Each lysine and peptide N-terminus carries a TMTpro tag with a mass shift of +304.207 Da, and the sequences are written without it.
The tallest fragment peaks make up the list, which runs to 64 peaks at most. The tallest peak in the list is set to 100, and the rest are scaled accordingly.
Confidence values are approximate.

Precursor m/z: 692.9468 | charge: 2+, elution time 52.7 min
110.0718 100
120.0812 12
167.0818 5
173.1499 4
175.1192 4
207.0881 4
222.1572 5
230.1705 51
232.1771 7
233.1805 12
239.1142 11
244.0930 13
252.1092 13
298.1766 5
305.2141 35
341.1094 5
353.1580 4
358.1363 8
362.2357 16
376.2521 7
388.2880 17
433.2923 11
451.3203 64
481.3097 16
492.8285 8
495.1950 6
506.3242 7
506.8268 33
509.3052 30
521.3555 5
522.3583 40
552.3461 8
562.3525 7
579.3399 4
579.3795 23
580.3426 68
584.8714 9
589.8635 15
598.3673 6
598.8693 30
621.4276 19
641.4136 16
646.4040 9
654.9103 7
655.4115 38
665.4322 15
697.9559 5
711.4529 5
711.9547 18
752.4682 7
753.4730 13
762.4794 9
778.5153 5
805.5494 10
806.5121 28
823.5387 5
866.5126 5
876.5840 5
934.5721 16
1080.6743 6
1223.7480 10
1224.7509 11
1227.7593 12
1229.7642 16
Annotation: 451.32 y1 +K, 579.38 y2 +Q, 805.55 y4 +LL, 876.58 y5 +A, 362.24 b1 +G, 509.31 b2 +F, 580.34 b3 +A, 806.51 b5 +LL, 934.57 b6 +Q, 562.35 y2-17, 481.31 a2, 552.35 a3, 778.52 a5, 120.08 imm F, 305.21 whole tag
Interpretation: GFALLQK
Estimated confidence: fairly confident
PTMs: only the fixed ones; Elemental formula: C53[13C]14H111N11[15N]4O15; Precursor error: +4.0 ppm; Backbone bonds with an ion: 5 of 6; Species: Mus musculus

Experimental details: The biological material was derived from Mus musculus. The protease used was trypsin. How were the spectra acquired? On Orbitrap Exploris 480, using HCD.